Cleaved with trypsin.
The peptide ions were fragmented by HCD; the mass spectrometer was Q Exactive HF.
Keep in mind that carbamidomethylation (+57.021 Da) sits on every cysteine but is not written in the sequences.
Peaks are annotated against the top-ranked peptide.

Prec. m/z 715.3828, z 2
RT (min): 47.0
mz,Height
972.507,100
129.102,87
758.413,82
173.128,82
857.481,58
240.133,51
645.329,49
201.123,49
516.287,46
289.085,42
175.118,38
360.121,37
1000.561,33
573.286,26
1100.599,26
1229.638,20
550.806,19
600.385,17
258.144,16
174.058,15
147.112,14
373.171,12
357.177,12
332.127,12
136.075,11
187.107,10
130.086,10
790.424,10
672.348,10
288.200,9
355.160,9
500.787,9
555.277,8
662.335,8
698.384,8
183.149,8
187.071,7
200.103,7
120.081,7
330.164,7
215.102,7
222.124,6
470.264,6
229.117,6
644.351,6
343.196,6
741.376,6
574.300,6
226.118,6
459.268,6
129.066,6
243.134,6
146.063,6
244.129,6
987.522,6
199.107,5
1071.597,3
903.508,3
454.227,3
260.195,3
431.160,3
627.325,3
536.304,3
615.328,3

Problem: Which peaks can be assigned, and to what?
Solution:
* 173.128 = a2
* 175.118 = y1
* 187.071 = internal-EG
* 187.107 = internal-DV-CO
* 201.123 = b2
* 215.102 = internal-DV
* 240.133 = internal-EK-H2O
* 243.134 = internal-LE
* 244.129 = internal-KD
* 258.144 = internal-EK
* 288.200 = y2
* 330.164 = b3
* 343.196 = internal-KDV
* 355.160 = internal-EKD-H2O
* 357.177 = internal-LEGG
* 373.171 = internal-EKD
* 459.268 = y4
* 516.287 = y5
* 550.806 = y10^2
* 555.277 = b5-H2O
* 573.286 = b5
* 615.328 = y11^2
* 627.325 = y6-H2O
* 645.329 = y6
* 672.348 = b6
* 758.413 = y7
* 857.481 = y8
* 972.507 = y9
* 1100.599 = y10
* 1229.638 = y11

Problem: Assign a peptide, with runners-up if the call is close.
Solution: SLEKDVLEGGNLR
ID confidence: 0.99

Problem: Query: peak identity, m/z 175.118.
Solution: The annotation at m/z 175.118 is y1, which stands for the last residue (R), charge 1+.